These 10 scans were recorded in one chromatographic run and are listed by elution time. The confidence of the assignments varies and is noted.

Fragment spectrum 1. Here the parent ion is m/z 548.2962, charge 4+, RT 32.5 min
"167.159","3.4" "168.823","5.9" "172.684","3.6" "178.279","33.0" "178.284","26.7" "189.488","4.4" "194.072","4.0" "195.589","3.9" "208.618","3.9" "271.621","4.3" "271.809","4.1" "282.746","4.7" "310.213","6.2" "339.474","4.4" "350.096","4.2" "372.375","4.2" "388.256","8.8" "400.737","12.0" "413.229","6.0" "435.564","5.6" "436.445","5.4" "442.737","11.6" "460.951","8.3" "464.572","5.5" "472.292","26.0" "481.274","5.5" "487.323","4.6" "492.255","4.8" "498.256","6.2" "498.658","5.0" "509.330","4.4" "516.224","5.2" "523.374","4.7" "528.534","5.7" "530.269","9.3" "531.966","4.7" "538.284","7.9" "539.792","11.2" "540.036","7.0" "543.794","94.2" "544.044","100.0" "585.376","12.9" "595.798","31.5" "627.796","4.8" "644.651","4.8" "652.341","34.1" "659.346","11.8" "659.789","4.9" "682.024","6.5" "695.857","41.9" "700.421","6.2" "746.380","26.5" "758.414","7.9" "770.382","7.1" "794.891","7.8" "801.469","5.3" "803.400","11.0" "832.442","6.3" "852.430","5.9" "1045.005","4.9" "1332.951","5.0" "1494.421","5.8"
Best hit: KFPVLNTSIDDKTDEVIQK (0.99)
Explained intensity: 60%
Cleavages seen: 11 of 18
Taxon: Bacillus subtilis
Ions assigned:
- 388.256: y3
- 487.323: y4
- 832.442: y7
- 538.284: y9++
- 595.798: y10++
- 652.341: y11++
- 695.857: y12++
- 746.380: y13++
- 803.400: y14++
- 472.292: b4
- 585.376: b5
- 400.737: b7++
- 852.430: b15++
- 682.024: b18+++
- 794.891: y14-NH3++
- 543.794: precursor-H2O++++
- 544.044: precursor-NH3++++
- 310.213: int(PVL)

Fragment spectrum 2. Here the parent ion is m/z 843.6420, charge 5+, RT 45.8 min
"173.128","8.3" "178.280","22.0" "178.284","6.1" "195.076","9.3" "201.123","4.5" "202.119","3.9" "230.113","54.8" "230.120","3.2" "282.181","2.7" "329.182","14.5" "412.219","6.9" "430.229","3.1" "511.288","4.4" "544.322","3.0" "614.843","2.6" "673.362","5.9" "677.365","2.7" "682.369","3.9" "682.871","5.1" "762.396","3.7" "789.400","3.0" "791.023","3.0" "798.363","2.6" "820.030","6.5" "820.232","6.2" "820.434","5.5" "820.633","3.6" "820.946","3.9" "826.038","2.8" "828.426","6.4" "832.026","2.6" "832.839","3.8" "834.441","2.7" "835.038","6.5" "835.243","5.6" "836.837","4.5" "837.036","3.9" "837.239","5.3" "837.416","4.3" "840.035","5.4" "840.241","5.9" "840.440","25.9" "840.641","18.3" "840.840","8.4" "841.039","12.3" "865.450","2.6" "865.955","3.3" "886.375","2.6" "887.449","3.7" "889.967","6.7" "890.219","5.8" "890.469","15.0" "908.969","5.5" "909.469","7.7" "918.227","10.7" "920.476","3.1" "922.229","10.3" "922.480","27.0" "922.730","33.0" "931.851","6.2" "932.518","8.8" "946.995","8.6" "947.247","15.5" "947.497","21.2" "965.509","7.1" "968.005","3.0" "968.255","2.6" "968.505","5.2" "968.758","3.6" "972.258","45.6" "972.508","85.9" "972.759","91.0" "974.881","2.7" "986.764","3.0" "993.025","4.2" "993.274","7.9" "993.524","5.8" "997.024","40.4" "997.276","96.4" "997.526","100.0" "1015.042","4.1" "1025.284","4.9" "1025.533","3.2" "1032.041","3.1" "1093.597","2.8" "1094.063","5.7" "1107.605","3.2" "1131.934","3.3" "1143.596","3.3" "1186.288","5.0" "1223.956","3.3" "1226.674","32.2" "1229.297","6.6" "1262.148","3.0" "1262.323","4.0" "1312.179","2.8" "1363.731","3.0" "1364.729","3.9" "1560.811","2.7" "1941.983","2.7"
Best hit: TQVTVEYDENNKPVRIDAIVISTQHHPEITLEQIQR (0.99)
Explained intensity: 24%
Cleavages seen: 18 of 35
Taxon: Bacillus subtilis
Ions assigned:
- 544.322: y4
- 673.362: y5
- 1226.674: y10
- 1363.731: y11
- 682.369: y11++
- 865.450: y14++
- 908.969: y15++
- 965.509: y16++
- 1015.042: y17++
- 931.851: y24+++
- 1093.597: y28+++
- 1131.934: y29+++
- 1186.288: y30+++
- 1229.297: y31+++
- 1262.323: y32+++
- 230.113: b2
- 329.182: b3
- 430.229: b4
- 887.449: b15++
- 762.396: b20+++
- 1143.596: b30+++
- 412.219: b4-H2O
- 511.288: b5-H2O
- 202.119: a2
- 840.035: precursor-H2O^5
- 840.241: precursor-NH3^5
- 682.871: y11++ isotope
- 840.440: precursor-NH3^5 isotope
- 840.641: precursor-NH3^5 2nd isotope
- 840.840: precursor-NH3^5 3rd isotope
- 865.955: y14++ isotope
- 909.469: y15++ isotope
- 1364.729: y11 isotope

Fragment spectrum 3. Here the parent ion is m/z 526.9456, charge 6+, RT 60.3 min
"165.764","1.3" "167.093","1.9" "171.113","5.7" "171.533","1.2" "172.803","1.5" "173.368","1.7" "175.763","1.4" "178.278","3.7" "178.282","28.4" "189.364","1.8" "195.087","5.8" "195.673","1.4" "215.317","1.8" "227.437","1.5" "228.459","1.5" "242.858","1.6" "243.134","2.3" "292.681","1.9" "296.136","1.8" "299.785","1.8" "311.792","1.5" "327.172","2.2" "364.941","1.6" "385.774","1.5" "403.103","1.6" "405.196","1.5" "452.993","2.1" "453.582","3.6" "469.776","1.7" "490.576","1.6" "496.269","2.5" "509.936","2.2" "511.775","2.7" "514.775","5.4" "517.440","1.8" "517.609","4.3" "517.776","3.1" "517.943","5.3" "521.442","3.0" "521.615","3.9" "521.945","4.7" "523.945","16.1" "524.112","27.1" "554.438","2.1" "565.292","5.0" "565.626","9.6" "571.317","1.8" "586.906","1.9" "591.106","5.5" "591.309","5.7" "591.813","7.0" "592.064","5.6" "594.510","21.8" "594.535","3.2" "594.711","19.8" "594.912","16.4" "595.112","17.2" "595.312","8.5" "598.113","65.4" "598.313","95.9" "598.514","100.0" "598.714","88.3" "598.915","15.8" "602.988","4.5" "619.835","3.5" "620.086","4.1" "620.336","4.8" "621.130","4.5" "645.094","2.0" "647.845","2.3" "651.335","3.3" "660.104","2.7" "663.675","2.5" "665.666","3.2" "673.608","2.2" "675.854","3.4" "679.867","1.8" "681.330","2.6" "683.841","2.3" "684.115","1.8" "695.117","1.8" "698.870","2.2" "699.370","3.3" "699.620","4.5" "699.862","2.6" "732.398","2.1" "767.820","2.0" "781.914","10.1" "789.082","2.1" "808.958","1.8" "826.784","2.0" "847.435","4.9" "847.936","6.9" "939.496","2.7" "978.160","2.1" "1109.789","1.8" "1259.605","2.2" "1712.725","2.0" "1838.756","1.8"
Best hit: GLGHTGGTIDKLEAIMGFHVELTKDEFIK (0.90)
Explained intensity: 17%
Cleavages seen: 9 of 28
Taxon: Bacillus subtilis
Ions assigned:
- 651.335: y5
- 679.867: y11++
- 453.582: y11+++
- 781.914: y13++
- 521.615: y13+++
- 847.435: y14++
- 565.292: y14+++
- 602.988: y15+++
- 939.496: y16++
- 517.440: y28^6
- 171.113: b2
- 681.330: b8
- 675.854: b14++
- 732.398: b15++
- 523.945: precursor-H2O^6
- 524.112: precursor-NH3^6
- 517.609: y28^6 isotope
- 517.776: y28^6 2nd isotope
- 517.943: y28^6 3rd isotope
- 521.945: y13+++ isotope
- 565.626: y14+++ isotope
- 847.936: y14++ isotope

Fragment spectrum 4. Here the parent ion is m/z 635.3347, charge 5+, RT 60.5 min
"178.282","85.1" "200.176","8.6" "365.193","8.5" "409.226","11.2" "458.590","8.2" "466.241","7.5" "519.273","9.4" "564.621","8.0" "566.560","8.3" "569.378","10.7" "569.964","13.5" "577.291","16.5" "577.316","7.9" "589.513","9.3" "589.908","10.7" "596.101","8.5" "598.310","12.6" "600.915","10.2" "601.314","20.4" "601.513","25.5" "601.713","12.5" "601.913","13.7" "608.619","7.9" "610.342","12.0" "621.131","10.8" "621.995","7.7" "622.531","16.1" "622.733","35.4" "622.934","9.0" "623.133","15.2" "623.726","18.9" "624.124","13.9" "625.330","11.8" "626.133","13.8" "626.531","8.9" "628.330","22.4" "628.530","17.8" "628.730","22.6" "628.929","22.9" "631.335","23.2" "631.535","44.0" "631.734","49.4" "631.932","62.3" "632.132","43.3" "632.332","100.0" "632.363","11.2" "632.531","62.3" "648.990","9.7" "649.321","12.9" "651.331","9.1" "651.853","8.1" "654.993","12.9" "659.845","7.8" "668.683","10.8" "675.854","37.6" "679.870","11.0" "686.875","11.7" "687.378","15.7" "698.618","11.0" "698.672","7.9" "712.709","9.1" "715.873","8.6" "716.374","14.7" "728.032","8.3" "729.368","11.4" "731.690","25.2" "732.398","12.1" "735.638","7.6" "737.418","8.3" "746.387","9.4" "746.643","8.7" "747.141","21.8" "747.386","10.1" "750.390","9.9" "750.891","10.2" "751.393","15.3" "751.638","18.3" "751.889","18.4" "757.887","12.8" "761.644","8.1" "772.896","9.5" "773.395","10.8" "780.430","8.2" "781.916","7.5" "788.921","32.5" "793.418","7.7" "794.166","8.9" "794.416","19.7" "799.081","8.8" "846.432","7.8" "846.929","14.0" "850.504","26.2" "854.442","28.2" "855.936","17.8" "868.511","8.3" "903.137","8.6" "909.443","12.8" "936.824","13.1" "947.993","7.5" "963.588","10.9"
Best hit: GLGHTGGTIDKLEAIM(ox)GFHVELTKDEFIK (0.90)
Explained intensity: 42%
Cleavages seen: 12 of 28
Taxon: Bacillus subtilis
Ions assigned:
- 651.331: y5
- 679.870: y11++
- 781.916: y13++
- 712.709: y18+++
- 903.137: y24+++
- 936.824: y25+++
- 589.908: y26^5
- 601.314: y27^5
- 365.193: b4
- 466.241: b5
- 794.416: b9
- 909.443: b10
- 519.273: b11++
- 675.854: b14++
- 732.398: b15++
- 773.395: y13-NH3++
- 846.432: y14-H2O++
- 631.335: b13-H2O++
- 622.531: precursor-CH4SO^5
- 631.734: precursor-H2O^5
- 631.932: precursor-NH3^5
- 601.513: y27^5 isotope
- 601.713: y27^5 2nd isotope
- 601.913: y27^5 3rd isotope
- 622.733: precursor-CH4SO^5 isotope
- 622.934: precursor-CH4SO^5 2nd isotope
- 623.133: precursor-CH4SO^5 3rd isotope
- 632.132: precursor-NH3^5 isotope
- 632.332: precursor-NH3^5 2nd isotope
- 632.531: precursor-NH3^5 3rd isotope
- 846.929: y14-H2O++ isotope

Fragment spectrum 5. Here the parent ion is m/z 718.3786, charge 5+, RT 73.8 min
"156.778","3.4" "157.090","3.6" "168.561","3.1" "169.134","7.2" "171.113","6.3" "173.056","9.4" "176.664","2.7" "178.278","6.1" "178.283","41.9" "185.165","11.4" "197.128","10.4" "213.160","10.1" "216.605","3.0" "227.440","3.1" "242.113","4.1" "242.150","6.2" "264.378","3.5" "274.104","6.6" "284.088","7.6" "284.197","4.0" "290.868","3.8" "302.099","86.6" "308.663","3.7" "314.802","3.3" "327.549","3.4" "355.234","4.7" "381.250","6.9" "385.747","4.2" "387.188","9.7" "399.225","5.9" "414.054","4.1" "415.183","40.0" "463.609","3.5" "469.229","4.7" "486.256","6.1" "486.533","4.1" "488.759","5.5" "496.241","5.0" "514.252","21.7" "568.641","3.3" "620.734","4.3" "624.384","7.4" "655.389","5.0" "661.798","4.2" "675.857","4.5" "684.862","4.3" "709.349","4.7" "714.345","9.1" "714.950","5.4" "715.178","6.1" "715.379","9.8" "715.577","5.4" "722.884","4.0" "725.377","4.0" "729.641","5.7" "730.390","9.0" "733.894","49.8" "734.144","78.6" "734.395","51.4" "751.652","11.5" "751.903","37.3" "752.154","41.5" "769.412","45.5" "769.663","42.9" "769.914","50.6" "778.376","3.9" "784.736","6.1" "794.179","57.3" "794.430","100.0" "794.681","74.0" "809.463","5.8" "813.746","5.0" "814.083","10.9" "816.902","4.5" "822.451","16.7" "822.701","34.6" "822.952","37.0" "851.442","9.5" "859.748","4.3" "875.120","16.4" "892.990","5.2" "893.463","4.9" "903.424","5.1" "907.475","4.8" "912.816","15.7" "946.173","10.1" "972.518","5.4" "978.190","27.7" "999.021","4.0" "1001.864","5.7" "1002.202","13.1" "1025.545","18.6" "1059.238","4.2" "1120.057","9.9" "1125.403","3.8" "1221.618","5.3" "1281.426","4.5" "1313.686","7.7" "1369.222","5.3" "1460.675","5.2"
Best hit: DGEIVAAPVLALSLSFDHRMIDGATAQNALNHIK (0.90)
Explained intensity: 26%
Cleavages seen: 14 of 33
Taxon: Bacillus subtilis
Ions assigned:
- 624.384: y5
- 809.463: y7
- 1120.057: y20++
- 784.736: y21+++
- 813.746: y22+++
- 851.442: y23+++
- 875.120: y24+++
- 912.816: y25+++
- 978.190: y27+++
- 1001.864: y28+++
- 1025.545: y29+++
- 173.056: b2
- 302.099: b3
- 415.183: b4
- 514.252: b5
- 284.088: b3-H2O
- 496.241: b5-H2O
- 274.104: a3
- 387.188: a4
- 486.256: a5
- 242.150: int(VAA)
- 284.197: int(IVA)
- 355.234: int(IVAA)
- 381.250: int(APVL)
- 399.225: int(GEIV)
- 814.083: y22+++ isotope
- 1002.202: y28+++ isotope

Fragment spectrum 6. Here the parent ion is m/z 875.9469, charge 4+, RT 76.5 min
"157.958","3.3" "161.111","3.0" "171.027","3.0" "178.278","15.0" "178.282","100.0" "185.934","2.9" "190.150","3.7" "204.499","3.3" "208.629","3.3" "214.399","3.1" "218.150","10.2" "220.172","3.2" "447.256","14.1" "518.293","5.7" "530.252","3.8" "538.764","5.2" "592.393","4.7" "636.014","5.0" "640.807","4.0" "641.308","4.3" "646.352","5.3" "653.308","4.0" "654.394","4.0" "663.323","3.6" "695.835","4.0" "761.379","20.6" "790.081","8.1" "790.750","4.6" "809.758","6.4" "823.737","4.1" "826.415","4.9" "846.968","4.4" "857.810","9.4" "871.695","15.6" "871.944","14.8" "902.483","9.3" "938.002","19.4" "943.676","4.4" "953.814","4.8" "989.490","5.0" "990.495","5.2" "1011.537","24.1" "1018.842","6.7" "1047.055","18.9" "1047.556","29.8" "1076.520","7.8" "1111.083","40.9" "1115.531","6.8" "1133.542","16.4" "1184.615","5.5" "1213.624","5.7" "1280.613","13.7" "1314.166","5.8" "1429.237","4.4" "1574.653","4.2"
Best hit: VSGTLRLDLASYRELEAFAQFGSDLDQATQAK (0.90)
Explained intensity: 60%
Cleavages seen: 14 of 31
Taxon: Bacillus subtilis
Ions assigned:
- 218.150: y2
- 447.256: y4
- 518.293: y5
- 646.352: y6
- 761.379: y7
- 989.490: y9
- 1076.520: y10
- 538.764: y10++
- 1133.542: y11
- 1280.613: y12
- 640.807: y12++
- 902.483: b16++
- 938.002: b17++
- 1011.537: b18++
- 1047.055: b19++
- 1111.083: b20++
- 1184.615: b21++
- 790.081: b21+++
- 1314.166: b24++
- 1018.842: b28+++
- 530.252: y10-NH3++
- 1115.531: y11-H2O
- 695.835: y13-H2O++
- 871.695: precursor-NH3++++
- 641.308: y12++ isotope
- 871.944: precursor-NH3++++ isotope
- 990.495: y9 isotope
- 1047.556: b19++ isotope

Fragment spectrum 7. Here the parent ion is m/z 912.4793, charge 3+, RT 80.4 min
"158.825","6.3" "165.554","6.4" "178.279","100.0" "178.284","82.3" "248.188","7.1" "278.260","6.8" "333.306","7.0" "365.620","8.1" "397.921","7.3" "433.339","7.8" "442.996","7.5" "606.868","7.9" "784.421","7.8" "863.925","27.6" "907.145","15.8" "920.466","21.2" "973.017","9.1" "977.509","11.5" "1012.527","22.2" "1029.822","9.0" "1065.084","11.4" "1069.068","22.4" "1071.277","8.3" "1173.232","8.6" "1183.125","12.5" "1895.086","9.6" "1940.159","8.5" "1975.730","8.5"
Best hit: ELQDIIAILGMDELGEEDKLVVHR (0.60)
Ions assigned:
- 863.925: y15++
- 920.466: y16++
- 1012.527: y18++
- 1069.068: y19++
- 1183.125: y21++

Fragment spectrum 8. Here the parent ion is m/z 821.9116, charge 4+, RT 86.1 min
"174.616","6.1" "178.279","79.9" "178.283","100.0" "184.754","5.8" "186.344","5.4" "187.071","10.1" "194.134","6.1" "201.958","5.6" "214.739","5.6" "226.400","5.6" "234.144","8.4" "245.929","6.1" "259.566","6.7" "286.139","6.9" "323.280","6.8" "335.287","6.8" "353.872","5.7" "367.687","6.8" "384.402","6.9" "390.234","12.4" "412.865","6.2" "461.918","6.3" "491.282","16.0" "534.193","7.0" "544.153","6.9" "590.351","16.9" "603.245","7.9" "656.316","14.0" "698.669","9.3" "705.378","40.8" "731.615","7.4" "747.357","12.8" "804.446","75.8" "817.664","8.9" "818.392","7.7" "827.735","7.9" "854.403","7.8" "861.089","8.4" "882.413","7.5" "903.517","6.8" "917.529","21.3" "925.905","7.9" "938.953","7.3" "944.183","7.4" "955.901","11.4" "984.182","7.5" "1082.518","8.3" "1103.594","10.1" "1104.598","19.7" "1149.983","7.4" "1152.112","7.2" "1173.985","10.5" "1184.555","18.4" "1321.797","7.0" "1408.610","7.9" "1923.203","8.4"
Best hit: GVEMDAYEVGQEVKVEIFSAGEIVDVTGVSK (0.90)
Explained intensity: 34%
Cleavages seen: 12 of 30
Taxon: Bacillus subtilis
Ions assigned:
- 234.144: y2
- 390.234: y4
- 491.282: y5
- 590.351: y6
- 705.378: y7
- 804.446: y8
- 917.529: y9
- 1103.594: y11
- 286.139: b3
- 603.245: b6
- 882.413: b16++
- 938.953: b17++
- 1184.555: b22++
- 1082.518: b20-H2O++

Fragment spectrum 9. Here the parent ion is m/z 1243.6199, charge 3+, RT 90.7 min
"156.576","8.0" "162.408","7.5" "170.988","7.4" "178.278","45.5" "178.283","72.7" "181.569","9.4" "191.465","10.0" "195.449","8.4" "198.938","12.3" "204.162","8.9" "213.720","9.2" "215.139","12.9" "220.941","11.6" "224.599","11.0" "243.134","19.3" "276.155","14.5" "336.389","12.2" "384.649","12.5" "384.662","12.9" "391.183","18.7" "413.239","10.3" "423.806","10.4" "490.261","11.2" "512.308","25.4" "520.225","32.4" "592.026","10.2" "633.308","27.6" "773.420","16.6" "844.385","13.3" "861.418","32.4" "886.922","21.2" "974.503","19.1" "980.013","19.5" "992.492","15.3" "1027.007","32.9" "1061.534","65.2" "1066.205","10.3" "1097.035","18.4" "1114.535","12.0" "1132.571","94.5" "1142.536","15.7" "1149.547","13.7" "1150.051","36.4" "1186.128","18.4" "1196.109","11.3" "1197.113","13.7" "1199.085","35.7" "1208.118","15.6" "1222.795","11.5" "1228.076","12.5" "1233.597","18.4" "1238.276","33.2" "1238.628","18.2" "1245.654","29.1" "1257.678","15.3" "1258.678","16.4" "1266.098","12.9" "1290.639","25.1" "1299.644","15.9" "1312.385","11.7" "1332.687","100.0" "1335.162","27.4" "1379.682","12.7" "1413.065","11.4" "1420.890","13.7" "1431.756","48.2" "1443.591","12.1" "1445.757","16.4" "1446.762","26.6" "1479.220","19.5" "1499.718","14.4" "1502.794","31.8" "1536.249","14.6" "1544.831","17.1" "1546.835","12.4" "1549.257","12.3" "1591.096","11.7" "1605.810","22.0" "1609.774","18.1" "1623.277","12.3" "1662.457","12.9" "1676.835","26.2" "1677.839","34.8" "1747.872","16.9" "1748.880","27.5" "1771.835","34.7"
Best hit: EILGVFNPGSHGSTFGGNPLAC[+71.0371]AVSIASLEVLEDEK (0.90)
Taxon: Bacillus subtilis
Ions assigned:
- 276.155: y2
- 391.183: y3
- 520.225: y4
- 633.308: y5
- 861.418: y7
- 974.503: y8
- 1061.534: y9
- 1132.571: y10
- 1245.654: y11
- 1332.687: y12
- 1431.756: y13
- 1502.794: y14
- 1676.835: y15
- 1747.872: y16
- 243.134: b2
- 413.239: b4
- 512.308: b5
- 773.420: b7
- 1771.835: b18
- 1027.007: b21++
- 1149.547: b23++
- 1199.085: b24++
- 844.385: y7-NH3
- 1233.597: b25-H2O++
- 1290.639: b26-NH3++
- 215.139: a2
- 1150.051: b23++ isotope
- 1677.839: y15 isotope
- 1748.880: y16 isotope

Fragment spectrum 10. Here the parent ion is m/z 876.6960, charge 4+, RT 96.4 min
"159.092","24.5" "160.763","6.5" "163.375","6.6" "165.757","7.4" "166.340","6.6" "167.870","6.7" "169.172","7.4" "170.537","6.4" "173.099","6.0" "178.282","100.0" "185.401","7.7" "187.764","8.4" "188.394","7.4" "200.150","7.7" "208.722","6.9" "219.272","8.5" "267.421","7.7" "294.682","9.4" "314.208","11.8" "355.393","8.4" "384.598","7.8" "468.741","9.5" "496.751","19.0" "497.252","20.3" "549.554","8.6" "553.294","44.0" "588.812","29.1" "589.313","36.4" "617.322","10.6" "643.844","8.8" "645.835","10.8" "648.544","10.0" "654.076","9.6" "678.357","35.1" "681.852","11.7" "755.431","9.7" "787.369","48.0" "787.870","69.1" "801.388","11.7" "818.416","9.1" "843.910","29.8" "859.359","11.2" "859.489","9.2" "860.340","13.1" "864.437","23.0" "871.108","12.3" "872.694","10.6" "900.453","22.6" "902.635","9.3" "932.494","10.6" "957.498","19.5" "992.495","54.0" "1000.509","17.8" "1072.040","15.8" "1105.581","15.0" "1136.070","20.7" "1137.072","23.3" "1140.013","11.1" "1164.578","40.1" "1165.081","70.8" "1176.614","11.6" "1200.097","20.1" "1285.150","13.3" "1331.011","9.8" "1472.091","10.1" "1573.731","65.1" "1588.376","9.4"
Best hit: unknown

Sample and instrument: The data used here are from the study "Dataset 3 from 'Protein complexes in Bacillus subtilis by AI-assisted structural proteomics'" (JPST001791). The sample is from Bacillus subtilis subsp. subtilis str. 168. Digestion of the proteins employed trypsin. Recorded on Orbitrap Fusion Lumos.